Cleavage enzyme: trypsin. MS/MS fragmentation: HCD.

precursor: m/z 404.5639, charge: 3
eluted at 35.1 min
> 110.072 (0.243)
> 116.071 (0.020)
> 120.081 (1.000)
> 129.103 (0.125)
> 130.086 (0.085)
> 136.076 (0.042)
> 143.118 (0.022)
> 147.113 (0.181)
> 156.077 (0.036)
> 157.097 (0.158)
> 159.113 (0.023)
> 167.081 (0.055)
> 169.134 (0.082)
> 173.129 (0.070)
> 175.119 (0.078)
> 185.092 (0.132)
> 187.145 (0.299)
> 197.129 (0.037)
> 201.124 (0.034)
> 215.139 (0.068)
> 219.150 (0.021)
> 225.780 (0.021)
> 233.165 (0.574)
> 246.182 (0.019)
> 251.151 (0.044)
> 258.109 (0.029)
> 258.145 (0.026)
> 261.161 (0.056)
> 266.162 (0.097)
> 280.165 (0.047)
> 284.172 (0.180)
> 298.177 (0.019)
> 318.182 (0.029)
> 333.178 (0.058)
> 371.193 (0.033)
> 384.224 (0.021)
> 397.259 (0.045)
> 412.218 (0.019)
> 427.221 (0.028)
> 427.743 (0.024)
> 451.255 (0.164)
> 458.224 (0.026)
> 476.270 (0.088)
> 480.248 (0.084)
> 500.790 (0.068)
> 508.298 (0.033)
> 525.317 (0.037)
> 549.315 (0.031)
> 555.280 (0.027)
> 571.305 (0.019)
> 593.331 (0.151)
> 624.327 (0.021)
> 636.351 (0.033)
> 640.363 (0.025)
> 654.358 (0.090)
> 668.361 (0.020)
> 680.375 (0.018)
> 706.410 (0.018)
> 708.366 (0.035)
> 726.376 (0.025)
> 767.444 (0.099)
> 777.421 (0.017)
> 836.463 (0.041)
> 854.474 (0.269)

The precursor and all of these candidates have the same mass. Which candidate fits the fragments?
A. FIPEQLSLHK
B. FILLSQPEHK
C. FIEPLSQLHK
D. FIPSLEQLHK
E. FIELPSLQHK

Answer D: FIPSLEQLHK. The counts of b and y ions that match are 7 for A, 4 for B, 6 for C, 11 for D and 5 for E.

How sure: 99%
Peak annotations:
- 147.113: y1
- 284.172: y2
- 397.259: y3
- 525.317: y4
- 654.358: y5
- 767.444: y6
- 384.224: y6++
- 854.474: y7
- 427.743: y7++
- 476.270: y8++
- 261.161: b2
- 129.103: y1-H2O
- 130.086: y1-NH3
- 266.162: y2-H2O
- 508.298: y4-NH3
- 636.351: y5-H2O
- 836.463: y7-H2O
- 233.165: a2
- 157.097: int PS-CO
- 167.081: int PS-H2O
- 173.129: int SL-CO
- 185.092: int PS
- 201.124: int SL
- 251.151: int LH
- 258.109: int EQ
- 280.165: int IPS-H2O
- 298.177: int IPS
- 371.193: int LEQ
- 427.221: int PSLE
- 458.224: int SLEQ
- 555.280: int PSLEQ
- 668.361: int PSLEQL
- 110.072: Imm-H
- 120.081: Imm-F